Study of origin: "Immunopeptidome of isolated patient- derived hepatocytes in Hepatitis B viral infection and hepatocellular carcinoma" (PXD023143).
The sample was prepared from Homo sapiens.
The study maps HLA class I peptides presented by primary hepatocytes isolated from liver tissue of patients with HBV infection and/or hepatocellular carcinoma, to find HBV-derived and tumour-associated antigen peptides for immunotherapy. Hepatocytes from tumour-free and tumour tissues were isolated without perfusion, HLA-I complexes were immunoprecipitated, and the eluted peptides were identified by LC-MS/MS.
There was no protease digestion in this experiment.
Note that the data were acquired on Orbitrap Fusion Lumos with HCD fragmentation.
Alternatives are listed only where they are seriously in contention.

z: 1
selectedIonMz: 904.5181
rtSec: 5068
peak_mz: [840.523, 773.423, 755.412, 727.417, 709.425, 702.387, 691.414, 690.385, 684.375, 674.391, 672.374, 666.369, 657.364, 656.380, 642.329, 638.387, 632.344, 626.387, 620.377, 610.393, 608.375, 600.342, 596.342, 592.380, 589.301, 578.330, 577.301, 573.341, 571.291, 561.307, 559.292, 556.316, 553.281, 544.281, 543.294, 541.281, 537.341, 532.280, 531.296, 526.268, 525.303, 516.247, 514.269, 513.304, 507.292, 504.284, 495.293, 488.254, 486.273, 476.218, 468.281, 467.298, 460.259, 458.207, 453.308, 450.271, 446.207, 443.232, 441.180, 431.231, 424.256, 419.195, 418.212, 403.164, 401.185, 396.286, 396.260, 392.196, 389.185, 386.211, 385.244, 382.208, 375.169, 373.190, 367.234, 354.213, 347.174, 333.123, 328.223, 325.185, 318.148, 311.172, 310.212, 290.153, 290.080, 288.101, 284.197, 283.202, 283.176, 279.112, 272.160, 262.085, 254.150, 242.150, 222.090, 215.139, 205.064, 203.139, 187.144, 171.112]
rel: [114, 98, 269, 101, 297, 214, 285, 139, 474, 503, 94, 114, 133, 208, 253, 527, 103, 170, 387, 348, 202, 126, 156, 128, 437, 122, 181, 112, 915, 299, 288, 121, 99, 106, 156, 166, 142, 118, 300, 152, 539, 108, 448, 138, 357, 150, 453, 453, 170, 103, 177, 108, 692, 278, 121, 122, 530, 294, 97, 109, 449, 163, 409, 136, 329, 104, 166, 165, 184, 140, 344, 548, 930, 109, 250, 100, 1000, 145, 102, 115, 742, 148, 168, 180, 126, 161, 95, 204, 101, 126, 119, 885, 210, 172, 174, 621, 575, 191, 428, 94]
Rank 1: TLLGM[Oxidation]GLAL [99%]
Formula: C40H73N9O12S; Intensity explained: 43%; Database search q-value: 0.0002; Source protein: Serum paraoxonase/arylesterase 1 (PON1, P27169); Protein's organism: Homo sapiens; Neutral mass: 903.511 Da; Stretches of unproven order: T1-L2
Ions assigned: 187.144 [a2] | 203.139 [y2] | 215.139 [b2] | 242.150 [int. GLA] | 262.085 [int. GM[Oxidation]G] | 284.197 [int. LLG] | 318.148 [int. LGM[Oxidation]] | 328.223 [b3] | 367.234 [b4-H2O] | 375.169 [int. LGM[Oxidation]G] | 385.244 [b4] | 389.185 [int. M[Oxidation]GLA] | 431.231 [int. LLGM[Oxidation]] | 468.281 [b5-CH4SO] | 504.284 [a5] | 513.304 [y6-CH4SO] | 514.269 [b5-H2O] | 525.303 [b6-CH4SO] | 532.280 [b5] | 561.307 [a6] | 571.291 [b6-H2O] | 577.301 [y6] | 589.301 [b6] | 626.387 [y7-CH4SO] | 638.387 [b7-CH4SO] | 674.391 [a7] | 684.375 [b7-H2O] | 690.385 [y7] | 702.387 [b7] | 709.425 [b8-CH4SO] | 755.412 [b8-H2O] | 773.423 [b8] | 840.523 [parent-CH4SO]